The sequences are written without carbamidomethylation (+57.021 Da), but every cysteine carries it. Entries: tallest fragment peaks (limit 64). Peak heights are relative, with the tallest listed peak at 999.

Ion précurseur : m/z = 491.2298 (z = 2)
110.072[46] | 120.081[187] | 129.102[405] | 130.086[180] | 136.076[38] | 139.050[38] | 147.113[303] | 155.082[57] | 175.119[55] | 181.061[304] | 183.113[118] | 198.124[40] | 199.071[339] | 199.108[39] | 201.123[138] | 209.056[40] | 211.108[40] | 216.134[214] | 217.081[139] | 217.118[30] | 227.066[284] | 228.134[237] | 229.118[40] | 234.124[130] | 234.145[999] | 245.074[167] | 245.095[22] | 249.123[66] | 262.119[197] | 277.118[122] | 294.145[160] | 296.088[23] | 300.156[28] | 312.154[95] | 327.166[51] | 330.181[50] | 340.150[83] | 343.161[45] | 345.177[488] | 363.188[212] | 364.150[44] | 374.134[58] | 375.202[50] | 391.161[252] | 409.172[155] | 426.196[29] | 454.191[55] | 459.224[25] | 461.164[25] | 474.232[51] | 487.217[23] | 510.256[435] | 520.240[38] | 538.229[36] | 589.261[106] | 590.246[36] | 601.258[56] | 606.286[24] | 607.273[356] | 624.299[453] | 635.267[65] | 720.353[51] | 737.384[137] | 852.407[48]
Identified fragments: 120.081 imm F; 129.102 y1-H2O; 130.086 y1-NH3; 147.113 y1; 201.123 DL-CO internal; 216.134 y2-H2O; 217.081 a2; 217.118 y2-NH3; 227.066 b2-H2O; 228.134 LN internal; 229.118 DL internal; 234.124 NF-CO internal; 234.145 y2; 245.074 b2; 249.123 FE-CO internal; 262.119 NF internal; 277.118 FE internal; 340.150 b3-H2O; 343.161 DLN internal; 345.177 y3-H2O; 363.188 y3; 364.150 FES internal; 375.202 LNF internal; 391.161 NFE internal; 454.191 b4-H2O; 510.256 y4; 601.258 b5-H2O; 606.286 y5-H2O; 607.273 y5-NH3; 624.299 y5; 720.353 y6-NH3; 737.384 y6; 852.407 y7
Candidate sequences:
- EDLNFESK - 0.99
Monoisotopic mass: 980.4451 Da | Precursor error: -0.0 ppm | Explained intensity: 75% | Backbone bonds with an ion: 7 of 7 | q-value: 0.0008 | Order taken from the database: none

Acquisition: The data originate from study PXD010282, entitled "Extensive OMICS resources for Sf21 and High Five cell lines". The study's record names Spodoptera frugiperda and Trichoplusia ni. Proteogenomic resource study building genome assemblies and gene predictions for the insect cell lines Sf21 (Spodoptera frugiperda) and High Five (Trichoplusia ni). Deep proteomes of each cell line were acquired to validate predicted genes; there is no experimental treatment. Conditions of this sample: strain: Sf21; material: cells; extract: tryptic peptides, high pH reversed-phase prefractionated; method: MaxQuant Andromeda peak list, HCD FTMS. The enzyme used for digestion was trypsin. The peak lists were processed by MaxQuant, which moves fragments of known charge to their 1+ m/z.